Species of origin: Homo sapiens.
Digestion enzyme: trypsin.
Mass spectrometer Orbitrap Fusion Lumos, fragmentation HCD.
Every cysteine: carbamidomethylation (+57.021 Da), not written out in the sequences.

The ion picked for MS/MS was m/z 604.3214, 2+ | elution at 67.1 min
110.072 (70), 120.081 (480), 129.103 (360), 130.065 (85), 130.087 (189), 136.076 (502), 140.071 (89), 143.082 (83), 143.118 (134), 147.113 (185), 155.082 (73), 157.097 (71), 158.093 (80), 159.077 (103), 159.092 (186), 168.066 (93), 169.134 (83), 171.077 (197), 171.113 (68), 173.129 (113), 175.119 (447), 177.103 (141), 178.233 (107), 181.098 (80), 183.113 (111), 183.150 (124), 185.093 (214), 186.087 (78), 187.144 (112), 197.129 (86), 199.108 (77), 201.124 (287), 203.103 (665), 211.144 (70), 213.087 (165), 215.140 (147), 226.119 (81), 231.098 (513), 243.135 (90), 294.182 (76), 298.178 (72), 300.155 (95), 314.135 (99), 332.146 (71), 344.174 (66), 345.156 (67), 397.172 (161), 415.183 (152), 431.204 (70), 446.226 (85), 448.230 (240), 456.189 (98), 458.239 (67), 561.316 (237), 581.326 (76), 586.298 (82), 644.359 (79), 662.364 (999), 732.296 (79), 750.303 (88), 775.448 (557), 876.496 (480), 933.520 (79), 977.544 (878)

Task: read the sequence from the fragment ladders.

With a charge of 2+, the precursor at m/z 604.3214 amounts to 1206.628 Da as a neutral molecule.

y series (read from the C-terminus; start 19.018, water plus a proton):
y1 175.119: +156.101 = R
y3 448.230: +273.111 = tentatively C(+57.02) + L/I, or S + W, order unknown
y4 561.316: +113.086 = L/I
y5 662.364: +101.048 = T
y6 775.448: +113.084 = L/I
y7 876.496: +101.048 = T
y8 977.544: +101.048 = T
Step from the last y ion to MH+: 230.09 = tentatively E + T, or M + V, order unknown

We read the b series from the N-terminus, starting from a proton (1.007):
b2 231.098: +230.091 = tentatively E + T, or M + V, order unknown
b3 332.146: +101.048 = T

These singly charged ions give only part of the sequence: <230.091>TTLTL<273.111>R. I and L are not distinguished.

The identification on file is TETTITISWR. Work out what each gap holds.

230.091 = TE (calculated 230.090)
273.111 = SW (calculated 273.111)
Peptide mass: 1206.624 Da (calculated).

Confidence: secure
Marked peaks:
158.093 y1-NH3
159.092 imm W
173.129 int. IS-CO
175.119 y1
183.113 int. IS-H2O
187.144 int. TI-CO
197.129 int. TI-H2O
201.124 int. IS
203.103 a2
213.087 b2-H2O
215.140 int. TI
231.098 b2
314.135 b3-H2O
332.146 b3
344.174 y2-NH3
415.183 b4-H2O
431.204 y3-NH3
448.230 y3
561.316 y4
644.359 y5-H2O
662.364 y5
775.448 y6
876.496 y7
977.544 y8